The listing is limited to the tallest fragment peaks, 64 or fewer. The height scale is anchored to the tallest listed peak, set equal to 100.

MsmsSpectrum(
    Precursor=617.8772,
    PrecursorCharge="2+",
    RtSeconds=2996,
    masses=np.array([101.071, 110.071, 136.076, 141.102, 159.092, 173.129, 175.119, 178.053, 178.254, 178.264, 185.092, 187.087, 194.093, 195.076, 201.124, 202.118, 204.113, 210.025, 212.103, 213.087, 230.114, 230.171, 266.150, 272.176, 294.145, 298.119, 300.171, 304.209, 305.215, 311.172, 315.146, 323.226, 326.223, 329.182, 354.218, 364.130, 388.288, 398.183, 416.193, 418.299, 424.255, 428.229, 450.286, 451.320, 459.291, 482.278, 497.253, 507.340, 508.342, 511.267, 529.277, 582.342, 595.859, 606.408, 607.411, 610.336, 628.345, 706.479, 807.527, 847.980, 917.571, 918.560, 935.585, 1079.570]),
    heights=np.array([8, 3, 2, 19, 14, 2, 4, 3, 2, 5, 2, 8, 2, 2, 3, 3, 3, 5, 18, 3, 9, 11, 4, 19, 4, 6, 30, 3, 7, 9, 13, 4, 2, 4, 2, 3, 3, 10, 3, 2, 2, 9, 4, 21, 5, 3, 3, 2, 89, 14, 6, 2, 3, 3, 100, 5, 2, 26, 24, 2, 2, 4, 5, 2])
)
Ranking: {"LWQTVVGK(tmtpro)": "99%"}
Formula: C52[13C]7H96N12[15N]2O14 | Mass error: -0.6 ppm | Bond coverage: 6 of 7 | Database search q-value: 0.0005 | Organism: Mus musculus | Precursor neutral mass: 1233.740 Da | Residues whose order the peaks leave open: L1-W2
Ions assigned: 607.411: y3 | 508.342: y2 | 300.171: b2 | 706.479: y4 | 807.527: y5 | 451.320: y1 | 272.176: a2 | 212.103: internal-QT-H2O | 511.267: b4-H2O | 159.092: imm. W | 315.146: internal-WQ | 398.183: internal-WQT-H2O | 230.114: internal-QT | 311.172: internal-QTV-H2O | 428.229: b3 | 101.071: imm. Q | 305.215: whole tag | 529.277: b4 | 459.291: y6-H2O^2 | 935.585: y6 | 610.336: b5-H2O | 918.560: y6-NH3 | 329.182: internal-QTV | 201.124: internal-TV | 416.193: internal-WQT | 202.118: internal-QT-CO | 173.129: internal-TV-CO | 917.571: y6-H2O | 628.345: b5

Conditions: The material is from Mus musculus. Peptides were generated by digestion with trypsin. Instrument used: Orbitrap Fusion Lumos. Fragmentation used: HCD.